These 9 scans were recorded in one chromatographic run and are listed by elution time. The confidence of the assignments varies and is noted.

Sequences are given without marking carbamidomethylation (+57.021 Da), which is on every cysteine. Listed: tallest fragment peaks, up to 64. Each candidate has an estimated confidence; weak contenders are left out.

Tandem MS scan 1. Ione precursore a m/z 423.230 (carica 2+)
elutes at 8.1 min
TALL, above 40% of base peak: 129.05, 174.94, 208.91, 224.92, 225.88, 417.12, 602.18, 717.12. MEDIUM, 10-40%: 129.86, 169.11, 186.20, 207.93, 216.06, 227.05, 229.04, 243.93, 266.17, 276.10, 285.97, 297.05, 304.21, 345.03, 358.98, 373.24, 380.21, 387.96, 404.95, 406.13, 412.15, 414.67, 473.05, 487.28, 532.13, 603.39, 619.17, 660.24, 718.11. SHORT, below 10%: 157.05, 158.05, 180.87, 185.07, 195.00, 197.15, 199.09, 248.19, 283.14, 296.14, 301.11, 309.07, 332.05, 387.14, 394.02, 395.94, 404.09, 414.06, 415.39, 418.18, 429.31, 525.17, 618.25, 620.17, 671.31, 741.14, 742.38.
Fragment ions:
- 174.94: y1
- 417.12: y3
- 532.13: y4
- 660.24: y5
- 717.12: y6
- 671.31: b6
- 157.05: y1-H2O
- 296.14: b3-H2O
- 297.05: b3-NH3
- 412.15: b4-NH3
- 525.17: b5-NH3
- 414.06: prec-H2O++
- 418.18: y3 iso1
- 718.11: y6 iso1
Assignment: KGQDIER
Probability correct: 99%
Molecular formula: C34H60N12O13 | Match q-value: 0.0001

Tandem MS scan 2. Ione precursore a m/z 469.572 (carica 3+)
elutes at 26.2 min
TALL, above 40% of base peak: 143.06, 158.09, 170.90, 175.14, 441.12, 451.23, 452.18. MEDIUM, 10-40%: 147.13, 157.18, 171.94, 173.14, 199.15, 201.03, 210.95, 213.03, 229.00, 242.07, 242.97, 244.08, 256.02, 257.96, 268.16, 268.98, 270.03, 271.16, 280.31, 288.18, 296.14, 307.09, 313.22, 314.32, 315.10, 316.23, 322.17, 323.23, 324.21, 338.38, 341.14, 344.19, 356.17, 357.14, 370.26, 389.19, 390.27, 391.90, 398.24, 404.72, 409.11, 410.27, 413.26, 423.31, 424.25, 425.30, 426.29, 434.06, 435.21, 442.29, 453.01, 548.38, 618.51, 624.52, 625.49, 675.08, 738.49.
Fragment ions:
- 175.14: y1
- 338.38: y2
- 425.30: y3
- 143.06: a2
Assignment: GLISDPDLNGSYR
Probability correct: 50%

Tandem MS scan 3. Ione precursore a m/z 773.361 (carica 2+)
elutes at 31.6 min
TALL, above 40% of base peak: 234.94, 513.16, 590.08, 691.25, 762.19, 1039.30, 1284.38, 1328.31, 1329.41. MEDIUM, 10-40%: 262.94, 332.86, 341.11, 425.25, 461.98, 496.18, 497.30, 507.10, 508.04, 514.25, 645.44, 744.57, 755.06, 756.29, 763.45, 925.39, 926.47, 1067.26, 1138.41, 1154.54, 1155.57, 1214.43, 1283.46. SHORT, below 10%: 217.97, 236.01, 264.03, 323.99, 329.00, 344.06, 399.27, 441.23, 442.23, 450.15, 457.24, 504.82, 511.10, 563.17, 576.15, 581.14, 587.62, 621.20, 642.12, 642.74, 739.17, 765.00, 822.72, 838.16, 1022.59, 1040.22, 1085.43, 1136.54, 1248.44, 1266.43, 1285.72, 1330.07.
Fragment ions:
- 217.97: y2
- 332.86: y3
- 461.98: y4
- 590.08: y5
- 691.25: y6
- 762.19: y7
- 925.39: y8
- 1039.30: y9
- 1154.54: y10
- 1283.46: y11
- 642.12: y11++
- 262.94: b2
- 507.10: b4
- 621.20: b5
- 1328.31: b11
- 1136.54: y10-H2O
- 1266.43: y11-NH3
- 838.16: b7-NH3
- 1067.26: b9-NH3
- 234.94: a2
- 765.00: prec-NH3++
- 926.47: y8 iso1
- 1040.22: y9 iso1
- 1329.41: b11 iso1
Assignment: YVEDNYATKEDAK
Probability correct: 99%
Molecular formula: C67H100N16O26 | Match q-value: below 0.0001

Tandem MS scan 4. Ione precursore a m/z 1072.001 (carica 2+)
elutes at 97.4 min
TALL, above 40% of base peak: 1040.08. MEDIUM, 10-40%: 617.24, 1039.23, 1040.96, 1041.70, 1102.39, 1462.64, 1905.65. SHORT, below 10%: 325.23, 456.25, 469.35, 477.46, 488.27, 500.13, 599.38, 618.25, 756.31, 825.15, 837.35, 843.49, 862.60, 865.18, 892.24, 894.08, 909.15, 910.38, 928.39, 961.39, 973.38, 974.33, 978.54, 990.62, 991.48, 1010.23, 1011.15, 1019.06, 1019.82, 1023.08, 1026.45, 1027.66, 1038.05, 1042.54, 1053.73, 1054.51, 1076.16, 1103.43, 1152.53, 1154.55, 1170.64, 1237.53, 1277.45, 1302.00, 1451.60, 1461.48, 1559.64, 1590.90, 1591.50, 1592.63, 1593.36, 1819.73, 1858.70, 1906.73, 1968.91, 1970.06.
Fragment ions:
- 488.27: y4
- 617.24: y5
- 843.49: y7
- 1041.70: y9
- 1170.64: y10
- 973.38: b8
- 1102.39: b9
- 1968.91: b17
- 599.38: y5-H2O
- 1152.53: y10-H2O
- 456.25: a4
- 618.25: y5 iso1
- 974.33: b8 iso1
- 1042.54: y9 iso1
- 1103.43: b9 iso1
Assignment: (-17.03)-QMLQEM(+15.99)GREPTPEELAER
Probability correct: 50%
Lower-ranked matches: (-17.03)-QM(+15.99)LQEMGREPTPEELAER, 35%
The site of the modification is ambiguous.

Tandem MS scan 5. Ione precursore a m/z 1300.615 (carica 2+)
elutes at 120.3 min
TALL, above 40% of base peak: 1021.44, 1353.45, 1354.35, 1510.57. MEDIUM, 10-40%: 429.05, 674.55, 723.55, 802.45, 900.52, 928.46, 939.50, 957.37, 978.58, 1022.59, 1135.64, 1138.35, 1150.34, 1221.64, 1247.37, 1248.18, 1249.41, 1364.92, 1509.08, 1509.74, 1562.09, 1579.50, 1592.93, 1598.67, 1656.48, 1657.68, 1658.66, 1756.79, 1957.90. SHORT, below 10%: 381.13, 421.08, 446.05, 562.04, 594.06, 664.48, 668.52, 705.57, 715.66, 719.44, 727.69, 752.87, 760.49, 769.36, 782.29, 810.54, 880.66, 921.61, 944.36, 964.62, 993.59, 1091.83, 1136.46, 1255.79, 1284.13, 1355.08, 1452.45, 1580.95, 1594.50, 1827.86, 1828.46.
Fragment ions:
- 421.08: y3
- 1021.44: y9
- 1353.45: y12
- 1452.45: y13
- 1509.74: y14
- 1656.48: y15
- 978.58: y18++
- 944.36: b9
- 1247.37: b12
- 1579.50: b15
- 429.05: b4-H2O
- 1022.59: y9 iso1
- 1248.18: b12 iso1
- 1354.35: y12 iso1
- 1657.68: y15 iso1
Assignment: VIAYPTEAVFGVGCDPDSETAVM(+15.99)R
Probability correct: 90%
Molecular formula: C112H174N28O39S2 | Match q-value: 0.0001

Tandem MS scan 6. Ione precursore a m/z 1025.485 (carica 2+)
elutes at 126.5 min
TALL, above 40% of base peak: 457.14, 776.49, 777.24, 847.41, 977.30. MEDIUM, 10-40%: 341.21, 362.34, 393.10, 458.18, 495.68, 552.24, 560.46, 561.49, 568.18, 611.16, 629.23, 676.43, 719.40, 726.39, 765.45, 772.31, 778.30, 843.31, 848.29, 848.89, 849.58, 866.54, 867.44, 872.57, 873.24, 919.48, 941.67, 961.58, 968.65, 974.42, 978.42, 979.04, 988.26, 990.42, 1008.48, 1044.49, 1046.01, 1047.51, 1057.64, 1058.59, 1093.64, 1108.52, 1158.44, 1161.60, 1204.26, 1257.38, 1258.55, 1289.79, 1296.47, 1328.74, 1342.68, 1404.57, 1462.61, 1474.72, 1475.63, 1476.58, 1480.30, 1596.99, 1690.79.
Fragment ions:
- 457.14: y4
- 719.40: y6
- 776.49: y7
- 847.41: y8
- 1047.51: y10
- 1474.72: y14
- 1690.79: b16
- 629.23: b6-H2O
- 362.34: a3
- 848.29: y8 iso1
Assignment: EM(+15.99)ISVANEIAEAGFDPQGR
Probability correct: 90%
Molecular formula: C86H136N24O32S | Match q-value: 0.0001

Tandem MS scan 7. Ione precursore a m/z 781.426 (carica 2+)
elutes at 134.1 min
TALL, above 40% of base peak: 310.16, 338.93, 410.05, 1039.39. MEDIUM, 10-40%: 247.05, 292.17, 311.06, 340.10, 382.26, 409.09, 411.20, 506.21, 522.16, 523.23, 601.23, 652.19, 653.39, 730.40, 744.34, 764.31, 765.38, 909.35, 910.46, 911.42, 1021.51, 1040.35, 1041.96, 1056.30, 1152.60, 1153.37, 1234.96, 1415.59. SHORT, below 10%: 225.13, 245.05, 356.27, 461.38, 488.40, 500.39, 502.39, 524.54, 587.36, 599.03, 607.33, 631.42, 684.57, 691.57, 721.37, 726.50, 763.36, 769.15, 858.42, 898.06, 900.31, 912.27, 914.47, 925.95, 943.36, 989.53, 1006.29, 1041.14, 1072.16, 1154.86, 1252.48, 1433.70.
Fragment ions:
- 310.16: y2
- 409.09: y3
- 522.16: y4
- 910.46: y7
- 1039.39: y8
- 1152.60: y9
- 225.13: b2
- 338.93: b3
- 410.05: b4
- 652.19: b6
- 909.35: b8
- 1252.48: b11
- 1415.59: b12
- 764.31: y6-H2O
- 1433.70: y12-NH3
- 506.21: b5-NH3
- 763.36: b7-NH3
- 765.38: y6-H2O iso1
- 911.42: y7 iso1
Assignment: (-17.03)-QLNALEKEMIVYK
Probability correct: 99%
Molecular formula: C71H116N16O21S | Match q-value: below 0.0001

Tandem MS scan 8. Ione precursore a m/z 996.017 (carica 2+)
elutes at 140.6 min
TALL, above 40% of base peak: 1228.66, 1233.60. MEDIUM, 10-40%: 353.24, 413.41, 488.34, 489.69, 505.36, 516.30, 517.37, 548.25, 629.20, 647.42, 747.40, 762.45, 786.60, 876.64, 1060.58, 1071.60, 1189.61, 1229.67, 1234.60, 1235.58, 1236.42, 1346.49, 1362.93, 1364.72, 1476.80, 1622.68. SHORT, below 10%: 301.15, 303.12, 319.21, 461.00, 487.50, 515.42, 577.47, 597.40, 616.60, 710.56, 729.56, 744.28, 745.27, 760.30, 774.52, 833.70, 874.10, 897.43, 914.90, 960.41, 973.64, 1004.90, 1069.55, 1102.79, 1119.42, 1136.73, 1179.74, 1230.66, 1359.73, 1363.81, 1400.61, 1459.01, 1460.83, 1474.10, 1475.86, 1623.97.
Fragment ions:
- 747.40: y7
- 876.64: y8
- 1136.73: y10
- 1233.60: y11
- 1362.93: y12
- 1475.86: y13
- 353.24: b4
- 516.30: b5
- 629.20: b6
- 488.34: a5
- 1234.60: y11 iso1
- 1363.81: y12 iso1
Assignment: (-17.03)-QAVAYLEPFIEASKEQGK
Probability correct: 90%
Molecular formula: C91H139N21O29 | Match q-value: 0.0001

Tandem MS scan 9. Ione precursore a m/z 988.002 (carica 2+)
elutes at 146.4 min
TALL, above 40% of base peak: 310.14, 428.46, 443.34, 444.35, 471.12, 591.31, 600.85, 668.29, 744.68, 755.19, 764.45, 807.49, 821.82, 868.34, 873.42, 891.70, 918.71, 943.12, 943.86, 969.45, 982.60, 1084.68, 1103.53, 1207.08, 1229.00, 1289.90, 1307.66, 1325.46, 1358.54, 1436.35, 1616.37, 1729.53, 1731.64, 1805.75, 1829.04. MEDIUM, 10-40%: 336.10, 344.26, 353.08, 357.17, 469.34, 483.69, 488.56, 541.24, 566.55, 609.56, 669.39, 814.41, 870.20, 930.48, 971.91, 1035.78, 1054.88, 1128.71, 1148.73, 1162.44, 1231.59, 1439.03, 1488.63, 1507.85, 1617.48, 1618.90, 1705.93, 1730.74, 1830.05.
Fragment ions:
- 969.45: y7
- 1084.68: y8
- 1231.59: y9
- 1162.44: b10
- 1325.46: b11
- 1488.63: b12
- 1729.53: b14
- 310.14: a3
- 469.34: b4 or y4-H2O
Assignment: (-17.03)-QLLMMSGFDRYYQIVK
Probability correct: 99%
Molecular formula: C91H139N21O24S2 | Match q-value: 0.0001

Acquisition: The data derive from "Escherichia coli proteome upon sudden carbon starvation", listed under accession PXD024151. Organism: Escherichia coli. Experimental condition: material: cells. The protease used was trypsin. Instrument used: LTQ Orbitrap Elite. Fragmentation used: CID. Fragment m/z values are accurate only to about 0.5.